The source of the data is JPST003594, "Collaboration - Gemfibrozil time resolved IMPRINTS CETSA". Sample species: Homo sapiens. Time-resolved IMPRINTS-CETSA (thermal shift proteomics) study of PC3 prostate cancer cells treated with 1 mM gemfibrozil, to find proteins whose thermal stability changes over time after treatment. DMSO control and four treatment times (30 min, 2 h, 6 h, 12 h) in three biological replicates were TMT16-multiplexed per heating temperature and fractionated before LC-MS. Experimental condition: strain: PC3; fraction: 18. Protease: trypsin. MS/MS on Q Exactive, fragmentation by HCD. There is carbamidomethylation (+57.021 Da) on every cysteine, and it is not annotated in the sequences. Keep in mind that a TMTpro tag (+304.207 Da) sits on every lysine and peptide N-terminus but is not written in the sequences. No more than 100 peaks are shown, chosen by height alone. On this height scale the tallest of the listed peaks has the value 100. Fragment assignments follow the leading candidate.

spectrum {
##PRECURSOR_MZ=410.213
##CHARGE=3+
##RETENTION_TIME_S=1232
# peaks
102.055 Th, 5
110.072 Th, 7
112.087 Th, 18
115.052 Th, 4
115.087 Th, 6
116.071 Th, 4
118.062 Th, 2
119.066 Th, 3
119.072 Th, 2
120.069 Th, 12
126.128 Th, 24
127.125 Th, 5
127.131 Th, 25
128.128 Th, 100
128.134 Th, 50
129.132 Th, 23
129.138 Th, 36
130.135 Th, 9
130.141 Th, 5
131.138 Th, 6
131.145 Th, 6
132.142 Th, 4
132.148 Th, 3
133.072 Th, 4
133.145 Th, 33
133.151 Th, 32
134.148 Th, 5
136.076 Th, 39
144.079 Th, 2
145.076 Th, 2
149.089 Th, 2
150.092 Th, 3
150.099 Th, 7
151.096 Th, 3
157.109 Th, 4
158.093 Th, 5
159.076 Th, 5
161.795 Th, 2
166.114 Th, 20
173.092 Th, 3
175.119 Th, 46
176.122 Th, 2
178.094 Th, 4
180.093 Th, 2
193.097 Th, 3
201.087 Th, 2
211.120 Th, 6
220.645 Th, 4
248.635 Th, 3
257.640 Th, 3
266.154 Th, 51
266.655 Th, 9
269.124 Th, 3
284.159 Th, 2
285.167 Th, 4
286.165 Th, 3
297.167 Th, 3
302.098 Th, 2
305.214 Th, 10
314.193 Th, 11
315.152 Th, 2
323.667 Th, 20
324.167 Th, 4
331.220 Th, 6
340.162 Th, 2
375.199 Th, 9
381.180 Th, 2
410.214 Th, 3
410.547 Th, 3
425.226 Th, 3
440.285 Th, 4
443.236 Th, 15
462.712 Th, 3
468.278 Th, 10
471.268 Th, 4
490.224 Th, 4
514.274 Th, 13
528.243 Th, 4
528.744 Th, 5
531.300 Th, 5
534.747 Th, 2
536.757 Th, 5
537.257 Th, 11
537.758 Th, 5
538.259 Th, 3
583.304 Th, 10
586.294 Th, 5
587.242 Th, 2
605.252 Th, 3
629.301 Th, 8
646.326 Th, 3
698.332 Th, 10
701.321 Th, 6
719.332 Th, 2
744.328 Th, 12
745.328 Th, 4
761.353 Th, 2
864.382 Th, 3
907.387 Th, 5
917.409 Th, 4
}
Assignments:
| m/z | ion |
|---|---|
| 102.055 | imm E |
| 112.087 | imm R-17 |
| 126.128 | tag reporter |
| 127.125 | tag reporter |
| 127.131 | tag reporter |
| 128.128 | tag reporter |
| 128.134 | tag reporter |
| 129.132 | tag reporter |
| 129.138 | tag reporter |
| 130.135 | tag reporter |
| 130.141 | tag reporter |
| 131.138 | tag reporter |
| 131.145 | tag reporter |
| 132.142 | tag reporter |
| 132.148 | tag reporter |
| 133.145 | tag reporter |
| 133.151 | tag reporter |
| 134.148 | tag reporter |
| 136.076 | imm Y |
| 157.109 | y1-18 |
| 158.093 | y1-17 |
| 166.114 | y2^2 |
| 173.092 | internal-AE-28 |
| 175.119 | y1 |
| 176.122 | y1 13C |
| 201.087 | internal-AE |
| 257.640 | y4-17^2 |
| 266.154 | y4^2 |
| 266.655 | y4^2 13C |
| 302.098 | internal-DDA |
| 305.214 | whole tag |
| 314.193 | y2-17 |
| 315.152 | y5-17^2 |
| 323.667 | y5^2 |
| 324.167 | y5^2 13C |
| 331.220 | y2 |
| 381.180 | y6^2 |
| 410.214 | precursor^3 |
| 410.547 | precursor^3 13C |
| 440.285 | a1 |
| 443.236 | y3-17 |
| 468.278 | b1 |
| 514.274 | y4-17 |
| 531.300 | y4 |
| 583.304 | b2 |
| 629.301 | y5-17 |
| 646.326 | y5 |
| 698.332 | b3 |
| 744.328 | y6-17 |
| 745.328 | y6-17 13C |
| 761.353 | y6 |
Likeliest peptide: YDDAERR (confidence 0.99)
Mods: only the fixed ones
Bonds covered: 5 of 6
Organism: Homo sapiens
Neutral mass: 1227.617 Da